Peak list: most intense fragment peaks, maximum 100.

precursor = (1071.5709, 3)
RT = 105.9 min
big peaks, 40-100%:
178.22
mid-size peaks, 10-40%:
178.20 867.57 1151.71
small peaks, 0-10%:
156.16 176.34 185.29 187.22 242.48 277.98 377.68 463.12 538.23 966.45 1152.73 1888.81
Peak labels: y8 867.57 | y11 +ANV 1151.71 | b16-NH3(2+) 966.45
Best candidate: LLESK[+114.0429]EELDSLMTDETIANVPILILGNK (confidence 60%)

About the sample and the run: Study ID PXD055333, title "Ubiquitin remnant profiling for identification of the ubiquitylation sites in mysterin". Sample: Homo sapiens. Sample details: strain: HEK293T; material: cells; extract: K-ε-GG ubiquitin remnant peptide enrichment. Digestion was done with trypsin. Recorded with HCD fragmentation (instrument: Orbitrap Fusion Lumos).